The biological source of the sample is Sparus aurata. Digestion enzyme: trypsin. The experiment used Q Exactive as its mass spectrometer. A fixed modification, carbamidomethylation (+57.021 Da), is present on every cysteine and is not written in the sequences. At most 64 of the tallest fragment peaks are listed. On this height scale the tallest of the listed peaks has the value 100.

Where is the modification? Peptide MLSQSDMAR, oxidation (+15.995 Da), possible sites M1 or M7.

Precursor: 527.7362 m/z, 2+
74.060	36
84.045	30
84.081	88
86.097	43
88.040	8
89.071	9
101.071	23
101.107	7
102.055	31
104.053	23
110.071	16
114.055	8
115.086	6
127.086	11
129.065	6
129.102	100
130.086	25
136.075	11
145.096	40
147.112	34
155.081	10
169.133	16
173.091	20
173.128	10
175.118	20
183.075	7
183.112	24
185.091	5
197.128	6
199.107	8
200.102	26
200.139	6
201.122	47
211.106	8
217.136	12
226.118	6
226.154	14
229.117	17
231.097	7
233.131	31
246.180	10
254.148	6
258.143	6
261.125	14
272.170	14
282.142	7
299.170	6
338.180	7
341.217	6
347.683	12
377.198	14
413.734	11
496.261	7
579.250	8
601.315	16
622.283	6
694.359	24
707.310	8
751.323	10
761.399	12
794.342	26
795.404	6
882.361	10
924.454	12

Placement on M1 fits b2 at 261.125, y3 at 377.198 and y7 at 794.342; placement on M7 does not. The modification resides on M1; written in full, M[Oxidation]LSQSDMAR.

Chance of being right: 99%
Annotated peaks: 84.05 imm. Q-17 | 86.10 imm. L/I | 88.04 imm. D | 101.07 imm. Q | 104.05 imm. M | 175.12 y1 | 197.13 b2-64 | 233.13 a2 | 261.13 b2 | 377.20 y3 | 579.25 y5 | 707.31 y6 | 794.34 y7
Likely co-fragmented peptide: EVAQVEETPTSHPR (3+, m/z 527.26): 229.12 b2 | 272.17 y2 | 496.26 y4 | 694.36 y6 | 795.40 y7 | 924.45 y8